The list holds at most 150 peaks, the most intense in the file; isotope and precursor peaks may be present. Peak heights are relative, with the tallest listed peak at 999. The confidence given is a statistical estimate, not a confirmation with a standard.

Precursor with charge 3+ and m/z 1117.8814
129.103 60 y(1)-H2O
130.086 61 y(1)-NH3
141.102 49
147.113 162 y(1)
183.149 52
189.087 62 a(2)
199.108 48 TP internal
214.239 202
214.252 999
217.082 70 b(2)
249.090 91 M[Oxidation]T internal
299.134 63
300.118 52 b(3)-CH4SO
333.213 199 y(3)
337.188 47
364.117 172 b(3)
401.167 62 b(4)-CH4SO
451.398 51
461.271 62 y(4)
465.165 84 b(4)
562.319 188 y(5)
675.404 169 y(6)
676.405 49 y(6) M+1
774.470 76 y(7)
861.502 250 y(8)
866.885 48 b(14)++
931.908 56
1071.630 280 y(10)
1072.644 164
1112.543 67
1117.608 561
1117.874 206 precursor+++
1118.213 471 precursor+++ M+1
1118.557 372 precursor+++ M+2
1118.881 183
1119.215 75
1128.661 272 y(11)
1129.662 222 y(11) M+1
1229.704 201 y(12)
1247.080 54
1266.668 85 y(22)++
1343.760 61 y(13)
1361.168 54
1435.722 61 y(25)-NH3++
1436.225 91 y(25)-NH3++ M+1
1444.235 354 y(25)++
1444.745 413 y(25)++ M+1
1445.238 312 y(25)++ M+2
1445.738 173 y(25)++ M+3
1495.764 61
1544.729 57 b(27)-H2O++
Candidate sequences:
- SEM[Oxidation]TPEELQKREEEEFNTGPLSVLTQSVK, 99%
Mods: oxidation on M3
Elemental formula: C142H231N37O54S
Calculated monoisotopic mass: 3350.6188 Da
Bond coverage: 16 of 28
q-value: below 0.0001
Stretches of unproven order: S1-E2, P5-E7, L8-E14, E15-F16, P20-L21, S27-V28

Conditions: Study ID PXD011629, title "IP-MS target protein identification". Experimental condition: material: SDS-PAGE gel band of immunoprecipitate; treatment: immunoprecipitation with monoclonal antibody; extract: antibody pull-down, in-gel digest. Proteins were cut into peptides with trypsin. The data were collected using HCD fragmentation.